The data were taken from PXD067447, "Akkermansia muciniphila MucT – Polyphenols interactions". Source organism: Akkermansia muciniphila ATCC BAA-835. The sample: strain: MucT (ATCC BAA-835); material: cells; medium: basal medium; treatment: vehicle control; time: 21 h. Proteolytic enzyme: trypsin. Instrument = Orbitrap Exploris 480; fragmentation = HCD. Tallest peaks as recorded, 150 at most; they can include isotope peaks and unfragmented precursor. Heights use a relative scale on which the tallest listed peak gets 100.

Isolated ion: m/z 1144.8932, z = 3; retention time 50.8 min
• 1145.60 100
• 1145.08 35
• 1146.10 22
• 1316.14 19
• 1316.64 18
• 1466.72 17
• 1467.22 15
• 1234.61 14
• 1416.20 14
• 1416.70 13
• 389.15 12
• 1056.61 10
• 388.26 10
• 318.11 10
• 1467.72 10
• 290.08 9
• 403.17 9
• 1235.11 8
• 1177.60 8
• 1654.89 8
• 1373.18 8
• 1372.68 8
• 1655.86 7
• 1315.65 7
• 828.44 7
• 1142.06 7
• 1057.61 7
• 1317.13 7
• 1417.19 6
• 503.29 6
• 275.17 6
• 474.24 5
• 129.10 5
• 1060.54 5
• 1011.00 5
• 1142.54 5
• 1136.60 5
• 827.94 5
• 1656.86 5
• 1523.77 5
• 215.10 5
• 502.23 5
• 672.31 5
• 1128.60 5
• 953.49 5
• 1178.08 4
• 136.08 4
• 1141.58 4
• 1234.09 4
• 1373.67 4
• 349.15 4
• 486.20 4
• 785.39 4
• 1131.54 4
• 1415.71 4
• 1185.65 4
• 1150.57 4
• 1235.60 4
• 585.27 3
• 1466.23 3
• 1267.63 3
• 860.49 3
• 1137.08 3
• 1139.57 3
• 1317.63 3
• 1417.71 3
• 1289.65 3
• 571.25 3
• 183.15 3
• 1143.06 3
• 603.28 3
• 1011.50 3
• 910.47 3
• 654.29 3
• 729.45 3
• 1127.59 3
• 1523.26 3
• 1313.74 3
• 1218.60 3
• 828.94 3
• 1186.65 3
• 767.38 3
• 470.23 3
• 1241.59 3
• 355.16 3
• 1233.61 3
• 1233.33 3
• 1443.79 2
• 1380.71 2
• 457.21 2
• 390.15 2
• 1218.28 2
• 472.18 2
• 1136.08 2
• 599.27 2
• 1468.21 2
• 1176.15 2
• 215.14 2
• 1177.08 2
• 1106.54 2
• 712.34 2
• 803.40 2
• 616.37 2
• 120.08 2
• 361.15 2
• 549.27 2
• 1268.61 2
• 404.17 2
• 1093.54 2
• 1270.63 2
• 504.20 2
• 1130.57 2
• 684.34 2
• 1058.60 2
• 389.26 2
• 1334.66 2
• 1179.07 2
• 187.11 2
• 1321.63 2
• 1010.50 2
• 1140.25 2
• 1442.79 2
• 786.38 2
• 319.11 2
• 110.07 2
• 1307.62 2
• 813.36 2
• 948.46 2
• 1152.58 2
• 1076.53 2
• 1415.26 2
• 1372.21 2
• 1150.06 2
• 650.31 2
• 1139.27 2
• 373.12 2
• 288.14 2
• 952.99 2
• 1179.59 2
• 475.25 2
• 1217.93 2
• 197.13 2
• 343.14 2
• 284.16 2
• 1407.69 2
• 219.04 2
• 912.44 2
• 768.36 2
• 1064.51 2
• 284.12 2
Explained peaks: 275.17 y3 | 388.26 y4 | 503.29 y5 | 616.37 y6 | 729.45 y7 | 860.49 y8 | 1056.61 y10 | 1185.65 y11 | 1313.74 y12 | 1442.79 y13 | 1654.89 y15 | 827.94 y15++ | 952.99 y17++ | 1010.50 y18++ | 1141.58 y20++ | 1234.09 y22++ | 1315.65 y23++ | 1415.71 y25++ | 1466.23 y26++ | 215.10 b2 | 318.11 b3 | 389.15 b4 | 502.23 b5 | 603.28 b6 | 803.40 b8 | 129.10 y1-H2O | 585.27 b6-H2O | 672.31 b7-H2O | 785.39 b8-H2O | 948.46 b9-H2O | 187.11 a2 | 361.15 a4 | 474.24 a5 | 288.14 internal CAL | 290.08 internal DCA | 349.15 internal YNA | 403.17 internal DCAL | 457.21 internal EPVM | 470.23 internal PDEK | 599.27 internal PDEKE | 136.08 imm. Y | 319.11 b3 iso1 | 389.26 y4 iso1 | 390.15 b4 iso1 | 404.17 internal DCAL iso1 | 475.25 a5 iso1 | 828.44 y15++ iso1 | 828.94 y15++ iso2 | 1057.61 y10 iso1 | 1186.65 y11 iso1 | 1443.79 y13 iso1
Plausible peptides:
#1 VDCALTSLYNAYVDSYPDEKEPVMLIDIGAK: 99%
Modified residues: none
Formula: C153H238N34O51S2
Calculated monoisotopic mass: 3431.6517 Da
Precursor mass error: +1.8 ppm
Intensity explained: 29%
Bonds covered: 21 of 30
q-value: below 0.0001
Protein match: Cell division protein FtsA (Amuc_1101, B2UR42)
Protein positions: 140-170
Measured neutral mass: 3431.658 Da
Residues whose order the peaks leave open: V1-D2, S7-L8, N10-A11, Y12-V13, S15-Y16, P17-D18, P22-V23, G29-K31